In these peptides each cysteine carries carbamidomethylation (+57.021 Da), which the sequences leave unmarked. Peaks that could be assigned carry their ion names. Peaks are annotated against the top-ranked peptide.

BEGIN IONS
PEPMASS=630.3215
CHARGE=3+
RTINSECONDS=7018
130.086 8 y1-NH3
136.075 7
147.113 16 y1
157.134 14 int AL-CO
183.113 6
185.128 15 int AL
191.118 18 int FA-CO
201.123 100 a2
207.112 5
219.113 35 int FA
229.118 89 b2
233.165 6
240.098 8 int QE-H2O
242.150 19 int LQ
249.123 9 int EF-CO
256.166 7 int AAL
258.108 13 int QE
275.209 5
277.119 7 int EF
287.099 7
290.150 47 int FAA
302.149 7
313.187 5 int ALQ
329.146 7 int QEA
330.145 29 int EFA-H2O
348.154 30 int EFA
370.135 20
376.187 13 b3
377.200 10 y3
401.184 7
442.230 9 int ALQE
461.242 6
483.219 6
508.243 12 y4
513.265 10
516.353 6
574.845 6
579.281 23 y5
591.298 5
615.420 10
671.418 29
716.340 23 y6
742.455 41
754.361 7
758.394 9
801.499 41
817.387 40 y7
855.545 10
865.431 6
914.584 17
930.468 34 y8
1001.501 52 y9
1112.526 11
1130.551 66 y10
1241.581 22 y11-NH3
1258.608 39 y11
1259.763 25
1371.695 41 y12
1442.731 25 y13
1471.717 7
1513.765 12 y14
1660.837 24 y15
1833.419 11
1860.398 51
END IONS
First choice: VEFAALQEALTHAMTEK (99%)
Mods: none
Error: +1.4 ppm
Explained intensity: 71%
Bonds covered: 14 of 16
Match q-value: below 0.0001
Observed mass: 1887.943 Da
Residues whose order the peaks leave open: V1-E2, T15-E16

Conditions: The sample was sourced from Rattus norvegicus. Cleaved with trypsin. MS/MS acquired on Q Exactive.